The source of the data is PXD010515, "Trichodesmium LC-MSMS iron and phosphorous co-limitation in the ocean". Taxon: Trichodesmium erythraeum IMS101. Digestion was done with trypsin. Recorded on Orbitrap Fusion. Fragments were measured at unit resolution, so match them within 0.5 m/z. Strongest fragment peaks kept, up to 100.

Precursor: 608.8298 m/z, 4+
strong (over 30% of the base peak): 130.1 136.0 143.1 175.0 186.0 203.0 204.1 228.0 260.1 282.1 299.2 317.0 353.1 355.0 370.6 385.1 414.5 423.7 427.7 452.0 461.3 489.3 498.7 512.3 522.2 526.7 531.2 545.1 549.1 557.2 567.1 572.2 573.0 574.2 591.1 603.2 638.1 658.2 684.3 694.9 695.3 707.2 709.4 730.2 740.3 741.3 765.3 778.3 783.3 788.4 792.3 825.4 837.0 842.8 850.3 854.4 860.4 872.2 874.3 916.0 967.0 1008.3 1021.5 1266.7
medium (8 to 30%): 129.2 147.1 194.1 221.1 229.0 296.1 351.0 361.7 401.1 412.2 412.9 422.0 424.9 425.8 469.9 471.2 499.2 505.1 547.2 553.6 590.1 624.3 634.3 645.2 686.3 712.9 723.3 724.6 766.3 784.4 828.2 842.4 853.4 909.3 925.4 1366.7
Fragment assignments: 147.1 [y1+], 260.1 [y2+], 603.2 [y5+], 740.3 [y6+], 853.4 [y7+], 1266.7 [y12+], 634.3 [y12++], 967.0 [y19++], 203.0 [b2+], 317.0 [b3+], 499.2 [b10++], 129.2 [y1-H2O+], 723.3 [y6-NH3+], 412.2 [b4-H2O+], 842.4 [b9-NH3+], 175.0 [a2+]
Peptide: MANLATIGSHAVN[+0.9840]GVAALHTELLK
Conf.: 30%
Observed mass: 2431.290 Da